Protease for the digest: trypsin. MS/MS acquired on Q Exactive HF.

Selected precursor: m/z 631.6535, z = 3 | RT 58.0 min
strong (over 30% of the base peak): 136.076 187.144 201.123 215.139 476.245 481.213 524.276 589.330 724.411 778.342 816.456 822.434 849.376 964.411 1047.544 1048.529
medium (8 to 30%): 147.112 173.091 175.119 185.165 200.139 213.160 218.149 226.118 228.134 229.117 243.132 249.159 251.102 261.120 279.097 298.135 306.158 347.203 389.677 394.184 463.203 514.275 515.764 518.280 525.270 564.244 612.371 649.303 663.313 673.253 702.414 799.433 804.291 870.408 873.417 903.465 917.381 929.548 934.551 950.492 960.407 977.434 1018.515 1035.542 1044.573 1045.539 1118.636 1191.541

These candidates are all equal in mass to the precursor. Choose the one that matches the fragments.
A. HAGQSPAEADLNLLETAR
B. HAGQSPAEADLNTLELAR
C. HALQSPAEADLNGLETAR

Candidate A: HAGQSPAEADLNLLETAR. Number of matched b and y ions: 16 for A, 13 for B and 4 for C.

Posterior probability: 99%
Fragment annotation: 175.12 is y1, 347.20 is y3, 389.68 is b8²⁺, 394.18 is b4, 463.20 is b5-H2O, 476.25 is y4, 481.21 is b5, 514.28 is y9-NH3²⁺, 589.33 is y5, 649.30 is b7, 702.41 is y6, 778.34 is b8, 799.43 is y7-NH3, 816.46 is y7, 849.38 is b9, 929.55 is y8, 964.41 is b10, 1044.57 is y9, 1191.54 is b12
Likely interfering peptide: EEHYNMLQADVEEMR, 3+, precursor 631.94. Ions: 306.16 is y2, 564.24 is y4, 663.31 is y5, 673.25 is b5, 804.29 is b6, 917.38 is b7, 977.43 is y8